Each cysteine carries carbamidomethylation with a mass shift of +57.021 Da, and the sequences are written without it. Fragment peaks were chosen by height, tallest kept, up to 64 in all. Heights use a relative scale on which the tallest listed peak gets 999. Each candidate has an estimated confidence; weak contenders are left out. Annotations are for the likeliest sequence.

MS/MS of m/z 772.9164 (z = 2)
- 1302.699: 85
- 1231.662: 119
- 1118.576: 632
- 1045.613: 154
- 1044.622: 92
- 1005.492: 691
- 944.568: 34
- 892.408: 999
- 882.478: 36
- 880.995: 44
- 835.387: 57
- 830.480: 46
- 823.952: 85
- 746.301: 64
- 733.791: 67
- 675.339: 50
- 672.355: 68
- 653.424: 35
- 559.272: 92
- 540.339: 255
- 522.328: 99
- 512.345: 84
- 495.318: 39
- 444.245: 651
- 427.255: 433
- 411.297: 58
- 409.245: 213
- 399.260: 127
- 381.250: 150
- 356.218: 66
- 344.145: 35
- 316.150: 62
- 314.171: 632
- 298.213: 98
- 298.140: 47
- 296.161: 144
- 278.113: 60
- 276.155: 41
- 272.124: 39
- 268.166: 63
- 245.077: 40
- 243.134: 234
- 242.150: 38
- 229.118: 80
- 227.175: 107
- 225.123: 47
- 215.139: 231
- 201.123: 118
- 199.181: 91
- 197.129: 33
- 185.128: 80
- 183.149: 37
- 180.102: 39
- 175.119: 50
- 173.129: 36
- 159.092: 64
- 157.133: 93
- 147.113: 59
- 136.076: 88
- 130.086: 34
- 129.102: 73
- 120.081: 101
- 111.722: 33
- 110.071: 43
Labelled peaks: 147.113 is y1, 276.155 is y2, 444.245 is y4, 559.272 is y5, 672.355 is y6, 835.387 is y7, 892.408 is y8, 1005.492 is y9, 1118.576 is y10, 1231.662 is y11, 1302.699 is y12, 243.134 is b2, 314.171 is b3, 427.255 is b4, 540.339 is b5, 653.424 is b6, 129.102 is y1-H2O, 130.086 is y1-NH3, 225.123 is b2-H2O, 296.161 is b3-H2O, 409.245 is b4-H2O, 522.328 is b5-H2O, 215.139 is a2, 399.260 is a4, 512.345 is a5, 157.133 is LA-CO internal, 185.128 is LA internal, 199.181 is IL-CO internal, 201.123 is LD-CO internal, 227.175 is IL internal, 229.118 is LD internal, 298.140 is PAE internal, 298.213 is LAI internal, 411.297 is LAIL internal
Rank 1: ELAILLGM[+31.9898]LDPAEK (confidence 0.90)
Modified residues: dioxidation on M8 | Chemical formula: C68H117N15O23S | Calculated mass: 1543.8167 Da | Error: +1.0 ppm | Intensity explained: 79% | Protein match: Peroxiredoxin-6 (PRDX6, P30041) | Protein positions: 109-122 | Order not shown by the fragments: E1-L2, P11-A12

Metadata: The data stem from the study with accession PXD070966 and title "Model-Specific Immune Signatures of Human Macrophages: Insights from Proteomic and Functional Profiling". Derived from Homo sapiens. Recorded for this sample: material: PBMC-derived macrophages; treatment: untreated; time: 48 h; medium: RPMI-1640 with 5% human serum and M-CSF. Proteins were digested with trypsin. Run on Orbitrap Exploris 480, fragmented with HCD.